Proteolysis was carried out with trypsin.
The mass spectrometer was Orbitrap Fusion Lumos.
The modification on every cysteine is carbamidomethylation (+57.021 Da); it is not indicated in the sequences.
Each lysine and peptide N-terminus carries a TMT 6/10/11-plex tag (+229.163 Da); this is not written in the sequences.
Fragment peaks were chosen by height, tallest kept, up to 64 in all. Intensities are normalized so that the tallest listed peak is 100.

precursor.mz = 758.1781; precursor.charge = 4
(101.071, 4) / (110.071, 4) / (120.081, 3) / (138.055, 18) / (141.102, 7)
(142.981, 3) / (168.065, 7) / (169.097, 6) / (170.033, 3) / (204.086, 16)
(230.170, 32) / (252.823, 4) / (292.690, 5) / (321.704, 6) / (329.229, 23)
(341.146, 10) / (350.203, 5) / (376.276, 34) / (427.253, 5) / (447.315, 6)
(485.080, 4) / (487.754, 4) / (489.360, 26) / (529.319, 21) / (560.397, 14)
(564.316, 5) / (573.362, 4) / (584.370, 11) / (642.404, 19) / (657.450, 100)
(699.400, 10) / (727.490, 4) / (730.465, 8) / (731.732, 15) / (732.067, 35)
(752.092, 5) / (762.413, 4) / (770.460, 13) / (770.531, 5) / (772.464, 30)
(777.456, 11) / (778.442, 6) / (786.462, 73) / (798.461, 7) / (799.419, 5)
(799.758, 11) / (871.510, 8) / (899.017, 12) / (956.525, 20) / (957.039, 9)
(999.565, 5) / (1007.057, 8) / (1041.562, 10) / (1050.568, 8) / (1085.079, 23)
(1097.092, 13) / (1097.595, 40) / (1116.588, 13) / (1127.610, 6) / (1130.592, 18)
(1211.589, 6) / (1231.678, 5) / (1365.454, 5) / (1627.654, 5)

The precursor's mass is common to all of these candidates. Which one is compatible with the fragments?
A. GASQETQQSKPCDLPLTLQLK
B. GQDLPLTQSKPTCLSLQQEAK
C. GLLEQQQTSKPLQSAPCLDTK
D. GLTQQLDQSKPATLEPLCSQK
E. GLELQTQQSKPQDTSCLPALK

Choice E, GLELQTQQSKPQDTSCLPALK. Number of matched b and y ions: 2 for A, 3 for B, 5 for C, 1 for D and 17 for E.

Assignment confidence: near certain
Matched peaks:
ion	m/z
imm. Q	101.071
int. PA-CO	141.102
int. PA	169.097
cleaved tag	230.170
y4^2+	329.229
int. PQD	341.146
y1	376.276
y2	489.360
b3	529.319
y3	560.397
b4	642.404
y4	657.450
b5	770.460
y5	770.531
b10-H2O^2+	777.456
b10^2+	786.462
b6	871.510
b12^2+	899.017
b13^2+	956.525
b7	999.565
b14^2+	1007.057
b15-H2O^2+	1041.562
b15^2+	1050.568
b16^2+	1130.592